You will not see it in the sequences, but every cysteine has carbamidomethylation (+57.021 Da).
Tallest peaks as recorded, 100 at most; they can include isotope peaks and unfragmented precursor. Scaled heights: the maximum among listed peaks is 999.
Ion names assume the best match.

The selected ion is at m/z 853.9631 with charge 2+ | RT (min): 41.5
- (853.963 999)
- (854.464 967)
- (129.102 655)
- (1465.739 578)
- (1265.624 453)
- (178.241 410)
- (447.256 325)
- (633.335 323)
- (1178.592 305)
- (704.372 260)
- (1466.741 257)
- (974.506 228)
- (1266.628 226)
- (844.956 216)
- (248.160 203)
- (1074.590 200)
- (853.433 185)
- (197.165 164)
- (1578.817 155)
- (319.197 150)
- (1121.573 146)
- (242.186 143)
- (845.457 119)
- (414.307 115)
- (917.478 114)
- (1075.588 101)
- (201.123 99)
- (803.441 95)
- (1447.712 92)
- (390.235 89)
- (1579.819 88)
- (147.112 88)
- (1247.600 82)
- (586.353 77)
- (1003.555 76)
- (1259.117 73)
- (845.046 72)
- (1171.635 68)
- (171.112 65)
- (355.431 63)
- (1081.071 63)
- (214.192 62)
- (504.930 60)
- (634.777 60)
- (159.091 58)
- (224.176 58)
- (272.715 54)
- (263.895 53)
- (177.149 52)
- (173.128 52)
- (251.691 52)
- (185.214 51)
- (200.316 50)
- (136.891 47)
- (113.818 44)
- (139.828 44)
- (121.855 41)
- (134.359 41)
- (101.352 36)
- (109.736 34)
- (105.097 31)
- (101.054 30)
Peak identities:
853.963,precursor^2
854.464,precursor^2+i
129.102,y1-H2O
1465.739,y15
1265.624,y13
447.256,y5
633.335,y6
1178.592,y12
704.372,y7
1466.741,y15+i
974.506,y10
1266.628,y13+i
844.956,precursor-H2O^2
248.160,y2
1074.590,b11
1578.817,y16
319.197,y3
1121.573,y11
242.186,b2
845.457,precursor-H2O^2+i
917.478,y9
1075.588,b11+i
201.123,int. IS
803.441,y8
390.235,y4
1579.819,y16+i
147.112,y1
586.353,b6
1003.555,b10
171.112,int. VA
214.192,a2
159.091,immonium W
224.176,b2-H2O
173.128,int. IS-CO
Matches:
- KISLSGFGNVAWGAATK - 99%
Molecular formula: C78H123N21O22 | Calculated mass: 1705.9152 Da | Error: -2.1 ppm | Explained intensity: 79% | Backbone bonds with an ion: 15 of 16 | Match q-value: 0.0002 | Order not fixed by the main ion series: S3-L4

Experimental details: Species sampled: Prevotella intermedia ATCC 25611 = DSM 20706. Experimental condition: strain: ATCC 25611; medium: brain-heart infusion and tryptic soy broth with hemin, vitamin K and cysteine; time: 24 h growth. Digest: trypsin. MS/MS on Orbitrap Fusion Lumos, fragmentation by HCD.